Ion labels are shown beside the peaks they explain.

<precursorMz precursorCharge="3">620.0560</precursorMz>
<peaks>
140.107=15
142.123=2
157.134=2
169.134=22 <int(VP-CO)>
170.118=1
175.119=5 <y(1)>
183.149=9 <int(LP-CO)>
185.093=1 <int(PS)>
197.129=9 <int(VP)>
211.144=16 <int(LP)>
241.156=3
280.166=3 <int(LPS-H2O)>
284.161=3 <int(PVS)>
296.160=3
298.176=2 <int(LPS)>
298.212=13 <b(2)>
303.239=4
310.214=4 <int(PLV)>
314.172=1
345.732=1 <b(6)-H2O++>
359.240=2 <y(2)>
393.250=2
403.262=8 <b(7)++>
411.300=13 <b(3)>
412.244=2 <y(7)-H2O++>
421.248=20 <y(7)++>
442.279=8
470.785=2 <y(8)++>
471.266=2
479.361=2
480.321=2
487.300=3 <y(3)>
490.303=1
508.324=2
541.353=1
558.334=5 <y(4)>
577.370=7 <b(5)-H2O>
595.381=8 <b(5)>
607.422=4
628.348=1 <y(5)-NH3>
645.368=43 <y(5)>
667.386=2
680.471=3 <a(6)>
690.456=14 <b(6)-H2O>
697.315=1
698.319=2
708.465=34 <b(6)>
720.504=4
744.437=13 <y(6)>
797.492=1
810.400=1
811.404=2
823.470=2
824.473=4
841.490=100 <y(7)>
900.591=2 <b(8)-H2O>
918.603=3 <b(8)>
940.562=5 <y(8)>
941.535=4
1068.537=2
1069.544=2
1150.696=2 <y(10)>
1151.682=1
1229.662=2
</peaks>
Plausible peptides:
1. LK(prop)LPSIPLVPVSAQK(prop)R [fairly confident]
Modifications: propionylation on K2 and propionylation on K15
Chemical formula: C87H152N22O22
Calculated monoisotopic mass: 1857.1452 Da
Mass error: +0.5 ppm
Explained intensity: 81%
Cleavages seen: 13 of 15
Protein's organism: Homo sapiens

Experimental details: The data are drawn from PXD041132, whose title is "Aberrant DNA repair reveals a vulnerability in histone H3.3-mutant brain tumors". Source species: Homo sapiens. Sample conditions: strain: U2OS; material: cells (histone gel bands from total extract). Enzyme: trypsin. Acquired on Q Exactive HF with HCD.